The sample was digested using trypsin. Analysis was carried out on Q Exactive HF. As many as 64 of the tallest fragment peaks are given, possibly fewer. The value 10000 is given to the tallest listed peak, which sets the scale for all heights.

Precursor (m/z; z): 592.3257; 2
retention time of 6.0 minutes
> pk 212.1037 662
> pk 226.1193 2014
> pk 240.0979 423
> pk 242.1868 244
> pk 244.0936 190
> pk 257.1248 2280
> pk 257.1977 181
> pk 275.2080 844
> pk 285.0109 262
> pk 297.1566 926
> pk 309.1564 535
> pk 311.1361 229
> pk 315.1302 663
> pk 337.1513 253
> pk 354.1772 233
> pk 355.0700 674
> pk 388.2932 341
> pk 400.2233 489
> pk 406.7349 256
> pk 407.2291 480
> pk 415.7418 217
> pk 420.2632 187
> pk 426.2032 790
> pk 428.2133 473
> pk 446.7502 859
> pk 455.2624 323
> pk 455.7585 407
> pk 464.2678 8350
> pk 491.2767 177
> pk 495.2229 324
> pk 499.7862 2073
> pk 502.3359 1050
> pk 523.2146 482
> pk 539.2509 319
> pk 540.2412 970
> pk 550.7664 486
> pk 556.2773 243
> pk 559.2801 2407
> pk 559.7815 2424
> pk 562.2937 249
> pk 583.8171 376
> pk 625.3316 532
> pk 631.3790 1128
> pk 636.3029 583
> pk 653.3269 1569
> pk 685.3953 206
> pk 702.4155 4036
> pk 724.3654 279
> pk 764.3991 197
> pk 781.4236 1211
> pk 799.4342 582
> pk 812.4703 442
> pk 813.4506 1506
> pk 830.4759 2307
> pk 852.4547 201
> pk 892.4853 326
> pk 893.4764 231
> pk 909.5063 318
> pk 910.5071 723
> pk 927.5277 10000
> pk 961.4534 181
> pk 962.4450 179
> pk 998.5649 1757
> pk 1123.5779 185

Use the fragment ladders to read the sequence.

Precursor m/z = 592.3257, charge = 2+, neutral mass = 1182.637 Da.

Series: y; read from: C-terminus; start: water plus a proton (19.018):
y2 275.2080: +256.1902 = tentatively K + K
y3 388.2932: +113.0852 = L/I
y4 502.3359: +114.0427 = N
y5 631.3790: +129.0431 = E
y6 702.4155: +71.0365 = A
y7 830.4759: +128.0604 = Q
y8 927.5277: +97.0518 = P
y9 998.5649: +71.0372 = A
Interval from the last y ion to the full peptide (MH+): 185.08 = tentatively A + N, or G + Q, order unknown

In the b series, reading runs from the N-terminus and begins at a proton (1.007):
b(n) 257.1248: +256.1175 = tentatively Q + Q
b(n) 354.1772: +97.0524 = P

From these steps alone: [185.08]APQAENL[256.1902]. Each L may be isoleucine.

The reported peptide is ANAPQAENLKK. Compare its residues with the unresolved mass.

The gap of 185.08 is AN, calculated 185.080.
The gap of 256.1902 is KK, calculated 256.190.
The peptide's calculated mass is 1182.636 Da.

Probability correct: 0.99
Peak annotations: 927.5277 -> y8, 464.2678 -> y8++, 702.4155 -> y6, 830.4759 -> y7, 257.1248 -> b3, 499.7862 -> y9++, 226.1193 -> internal PQ, 998.5649 -> y9, 653.3269 -> internal PQAENL, 813.4506 -> y7-NH3, 631.3790 -> y5, 502.3359 -> y4, 540.2412 -> internal PQAEN, 297.1566 -> internal APQ, 275.2080 -> y2, 910.5071 -> y8-NH3, 315.1302 -> internal AEN, 407.2291 -> y7-NH3++, 428.2133 -> internal AENL, 812.4703 -> y7-H2O, 240.0979 -> b3-NH3, 455.7585 -> y8-NH3++, 583.8171 -> p-NH3++, 388.2932 -> y3, 455.2624 -> y8-H2O++, 406.7349 -> y7-H2O++, 337.1513 -> b4-NH3, 242.1868 -> internal LK, 354.1772 -> b4, 415.7418 -> y7++, 685.3953 -> y6-NH3, 244.0936 -> internal EN, 257.1977 -> y2-H2O, 491.2767 -> y9-NH3++